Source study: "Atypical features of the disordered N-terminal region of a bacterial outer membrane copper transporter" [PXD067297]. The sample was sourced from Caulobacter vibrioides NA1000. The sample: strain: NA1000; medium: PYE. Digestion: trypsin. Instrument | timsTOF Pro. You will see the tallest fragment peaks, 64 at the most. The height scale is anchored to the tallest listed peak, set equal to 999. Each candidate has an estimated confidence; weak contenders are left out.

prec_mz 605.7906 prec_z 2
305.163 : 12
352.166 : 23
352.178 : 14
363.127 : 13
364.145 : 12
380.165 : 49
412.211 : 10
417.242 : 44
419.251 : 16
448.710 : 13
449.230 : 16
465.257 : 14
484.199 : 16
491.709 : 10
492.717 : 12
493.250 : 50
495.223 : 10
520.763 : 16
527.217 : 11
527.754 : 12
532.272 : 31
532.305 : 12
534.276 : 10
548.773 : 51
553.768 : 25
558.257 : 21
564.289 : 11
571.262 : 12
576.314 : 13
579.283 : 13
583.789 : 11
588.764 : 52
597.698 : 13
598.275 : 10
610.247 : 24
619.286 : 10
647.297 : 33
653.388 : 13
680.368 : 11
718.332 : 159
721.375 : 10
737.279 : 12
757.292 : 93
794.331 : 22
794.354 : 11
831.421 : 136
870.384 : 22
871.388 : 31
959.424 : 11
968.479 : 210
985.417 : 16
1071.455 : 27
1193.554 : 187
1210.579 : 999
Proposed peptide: NGAHLADDLER - 0.99
Modified residues: none
Theoretical neutral mass: 1209.5738 Da
Error: -5.9 ppm
Intensity explained: 67%
Bond coverage: 7 of 10
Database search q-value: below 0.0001
Source protein: Omega-aminotransferase (aptA, Q9A3Q9)
Taxon: Caulobacter vibrioides
Precursor neutral mass: 1209.567 Da
Termini: one end was not made by the enzyme
Stretches of unproven order: G2-A3, L9-R11
Annotation:
1210.58  precursor
968.48  y8
718.33  y6
831.42  y7
548.77  y10^2
493.25  b5
380.17  b4
417.24  y3
647.30  y5
532.27  y4
465.26  a5
794.35  b8
564.29  b6